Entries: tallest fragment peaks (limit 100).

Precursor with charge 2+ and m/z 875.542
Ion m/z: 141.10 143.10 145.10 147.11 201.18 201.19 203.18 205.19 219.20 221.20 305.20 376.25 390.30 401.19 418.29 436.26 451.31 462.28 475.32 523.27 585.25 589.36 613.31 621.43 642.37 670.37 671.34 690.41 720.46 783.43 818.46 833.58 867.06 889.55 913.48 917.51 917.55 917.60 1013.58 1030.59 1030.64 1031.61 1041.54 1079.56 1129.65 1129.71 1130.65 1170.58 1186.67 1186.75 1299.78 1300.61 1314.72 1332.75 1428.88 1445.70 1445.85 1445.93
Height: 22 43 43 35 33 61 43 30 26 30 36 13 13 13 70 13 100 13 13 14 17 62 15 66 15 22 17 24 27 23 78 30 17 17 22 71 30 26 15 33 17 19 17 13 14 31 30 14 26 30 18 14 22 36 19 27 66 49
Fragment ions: 451.31 y1 +K(+304.21), 621.43 y3 +GI, 720.46 y4 +V, 833.58 y5 +L, 418.29 b1 +(+304.21)-L, 475.32 b2 +G, 589.36 b3 +N, 690.41 b4 +T, 818.46 b5 +Q, 917.55 b6 +V, 1030.64 b7 +L, 1129.71 b8 +V, 1186.75 b9 +G, 1299.78 b10 +I, 1013.58 b7-NH3, 390.30 a1, 889.55 a6, 867.06 prec-NH3++
Candidate peptides:
  (+304.21)-LGNTQVLVGIK(+304.21), 90%
Mods: an iTRAQ 8-plex tag on the N-terminus and an iTRAQ 8-plex tag on K11
Molecular formula: C65[13C]14H140N20[15N]2O21
Explained intensity: 38%
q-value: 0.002
Protein: Exosome complex component Rrp42 (rrp42, A0A097QTA8)
Taxon: Thermococcus eurythermalis
Precursor neutral mass: 1749.069 Da

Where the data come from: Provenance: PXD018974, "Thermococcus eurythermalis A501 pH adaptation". Sample: Thermococcus eurythermalis. Conditions of this sample: strain: A501; material: cells; medium: Thermococcales rich medium; time: mid-exponential phase; mixed conditions: pH 4, pH 7 (control), pH 9; genome: CP008887-CP008888. Digestion was done with trypsin. Mass spectrometer: TripleTOF 5600.